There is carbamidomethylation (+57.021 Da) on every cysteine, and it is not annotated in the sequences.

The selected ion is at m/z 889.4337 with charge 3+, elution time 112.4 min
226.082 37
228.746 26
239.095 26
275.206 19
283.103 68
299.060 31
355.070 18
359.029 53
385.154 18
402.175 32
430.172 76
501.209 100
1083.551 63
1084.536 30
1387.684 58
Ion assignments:
- b2+, 226.08
- y2+, 275.21
- b3+, 283.10
- a4+, 402.18
- b4+, 430.17
- b5+, 501.21
- y19++, 1083.55
- y12+, 1387.68
Potential peptides:
- [Gln->pyro-Glu]-QNGFAAQIEISHPAEIEWSNADKK 0.90
PTMs: cyclisation to pyroglutamate on the N-terminus
Elemental formula: C118H176N32O39
Calculated mass: 2665.2772 Da
Precursor error: +0.8 ppm
Intensity explained: 69%
Bond coverage: 6 of 23
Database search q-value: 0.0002
From protein: Nicotinic receptor-associated protein 4 (nra-4, H2KYE0)
Taxon: Caenorhabditis elegans
Residues whose order the peaks leave open: Q1-N2, A6-H12, P13-D22

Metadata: This sample is of Caenorhabditis elegans origin. The sample: material: whole animals, neuronal proteins labelled by TurboID; genotype: pan-neuronal pkc-1(A160E) gain of function; pan-neuronal TurboID; time: young adult; extract: streptavidin-enriched proteins, total peptides. Digestion protease: trypsin. Recorded with HCD fragmentation (instrument: Q Exactive HF).